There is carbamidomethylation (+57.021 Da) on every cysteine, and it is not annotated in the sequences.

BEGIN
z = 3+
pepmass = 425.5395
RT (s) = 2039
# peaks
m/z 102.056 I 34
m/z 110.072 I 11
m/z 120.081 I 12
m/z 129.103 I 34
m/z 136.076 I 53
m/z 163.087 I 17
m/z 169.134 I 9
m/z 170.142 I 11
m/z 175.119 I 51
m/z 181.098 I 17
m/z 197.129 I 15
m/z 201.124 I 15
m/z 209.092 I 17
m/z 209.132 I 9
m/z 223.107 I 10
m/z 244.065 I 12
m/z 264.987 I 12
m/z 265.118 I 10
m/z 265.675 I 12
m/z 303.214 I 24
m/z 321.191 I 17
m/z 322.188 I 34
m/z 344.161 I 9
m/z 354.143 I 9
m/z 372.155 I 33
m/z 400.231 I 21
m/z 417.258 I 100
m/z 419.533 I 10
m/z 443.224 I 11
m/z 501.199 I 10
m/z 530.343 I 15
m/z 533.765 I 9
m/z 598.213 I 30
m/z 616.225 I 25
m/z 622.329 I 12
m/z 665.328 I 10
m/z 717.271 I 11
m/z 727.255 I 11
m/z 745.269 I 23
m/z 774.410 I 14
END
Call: GADGAEDEGGLKR
Confidence: 0.98
Alternative assignments: none found
Modified residues: none | Theoretical neutral mass: 1273.5899 Da | Measured neutral mass: 1273.597 Da | Order taken from the database: G1-A5, G9-L11
Assigned peaks:
y1 +R: 175.12
y2 +K: 303.21
y5 +GGL: 530.34
y5^2+: 265.68
y7 +DE: 774.41
b5: 372.16
b6 +E: 501.20
b7 +D: 616.23
b8 +E: 745.27
y6-H2O^2+: 321.19
y8-H2O^2+: 443.22
b5-H2O: 354.14
b7-H2O: 598.21
b8-H2O: 727.26
a8: 717.27
parent-H2O^3+: 419.53
immonium E: 102.06

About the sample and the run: Source species: Rosa x damascena. Conditions of this sample: material: stem cell-derived exosome; extract: SDS-PAGE in-gel tryptic digest. For digestion, trypsin was used. What were the spectra measured on? Q Exactive.